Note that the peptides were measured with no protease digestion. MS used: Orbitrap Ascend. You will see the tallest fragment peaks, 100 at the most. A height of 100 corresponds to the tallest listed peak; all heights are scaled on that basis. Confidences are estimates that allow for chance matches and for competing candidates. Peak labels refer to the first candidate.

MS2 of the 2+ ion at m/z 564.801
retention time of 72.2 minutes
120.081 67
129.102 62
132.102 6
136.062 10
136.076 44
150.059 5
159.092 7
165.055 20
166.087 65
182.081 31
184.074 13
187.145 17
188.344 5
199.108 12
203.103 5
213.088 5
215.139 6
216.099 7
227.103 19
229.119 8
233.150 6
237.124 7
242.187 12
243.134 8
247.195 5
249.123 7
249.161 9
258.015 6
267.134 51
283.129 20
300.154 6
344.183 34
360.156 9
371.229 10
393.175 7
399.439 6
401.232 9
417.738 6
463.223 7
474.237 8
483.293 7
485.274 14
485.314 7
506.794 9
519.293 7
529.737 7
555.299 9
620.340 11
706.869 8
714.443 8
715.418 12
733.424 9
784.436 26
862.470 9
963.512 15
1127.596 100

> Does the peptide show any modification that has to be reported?
The answer is no.

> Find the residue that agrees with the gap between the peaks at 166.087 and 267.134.
It works out to 101.047, which fits threonine (T) (residue mass 101.048).

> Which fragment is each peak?
120.081 = F immonium | 136.076 = Y immonium | 166.087 = y1 | 242.187 = b2 | 249.123 = y2-H2O | 267.134 = y2 | 344.183 = internal TIE | 519.293 = b4 | 620.340 = b5 | 715.418 = b6-H2O | 733.424 = b6 | 862.470 = b7 | 963.512 = b8

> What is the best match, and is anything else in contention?
IKYNTIETF
Reliability: near certain
Lower-ranked matches: none in contention

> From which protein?
Activating signal cointegrator 1 complex subunit 3 (ASCC3, Q8N3C0), residues 990 to 998.

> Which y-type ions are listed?
y1 and y2.

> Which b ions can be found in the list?
b2, b4, b5, b6, b7 and b8.

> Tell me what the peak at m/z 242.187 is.
At m/z 242.187 the ion is b2, which denotes the first 2 residues (IK), charge 1+.